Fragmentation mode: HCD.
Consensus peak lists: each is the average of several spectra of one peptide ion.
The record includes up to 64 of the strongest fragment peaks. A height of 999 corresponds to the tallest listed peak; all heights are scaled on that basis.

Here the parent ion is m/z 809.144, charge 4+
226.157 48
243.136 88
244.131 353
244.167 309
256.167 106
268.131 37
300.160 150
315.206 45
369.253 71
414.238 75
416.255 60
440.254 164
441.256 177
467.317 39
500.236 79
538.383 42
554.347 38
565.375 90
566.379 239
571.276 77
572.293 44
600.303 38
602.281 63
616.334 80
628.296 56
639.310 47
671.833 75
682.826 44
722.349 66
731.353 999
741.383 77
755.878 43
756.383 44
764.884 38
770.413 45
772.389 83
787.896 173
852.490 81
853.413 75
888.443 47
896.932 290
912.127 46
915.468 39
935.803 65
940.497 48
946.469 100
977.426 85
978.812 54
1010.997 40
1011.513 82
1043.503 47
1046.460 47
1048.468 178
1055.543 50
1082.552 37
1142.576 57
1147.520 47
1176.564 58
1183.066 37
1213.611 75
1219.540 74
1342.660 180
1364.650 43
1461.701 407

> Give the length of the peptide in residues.
Residues: 32.

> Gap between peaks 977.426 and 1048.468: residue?
A gap of 71.042 fits alanine (A), residue mass 71.037.

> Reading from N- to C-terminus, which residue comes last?
Residue: lysine (K).

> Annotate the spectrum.
ion	m/z
y2	244.167
y3	315.206
y4	416.255
y6	616.334
y7	731.353
y9	977.426
y10	1048.468
y11	1176.564
y12^2	639.310
y13	1364.650
y13^2	682.826
y14	1461.701
y15^2	787.896
y16^2	853.413
y17^2	896.932
y18^2	946.469
y19^2	1010.997
y23^2	1183.066
y26^3	888.443
y27^3	912.127
y28^3	935.803
y29^3	978.812
b3	300.160
b5	500.236
b6	571.276
b7	628.296
b8	741.383
b11	1055.543
b12	1142.576
b13	1213.611
b14	1342.660
b14^2	671.833
b16^2	764.884
y2-H2O	226.157
y14-H2O^2	722.349
b16-H2O^2	755.878
a7	600.303
LE internal	243.136
PSTK internal	414.238
b16-H2O^2+i	756.383
y19^2+i	1011.513

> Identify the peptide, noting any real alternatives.
  DALEAAGLKADSAEVSMIPSTKADMDAETAPK (99%)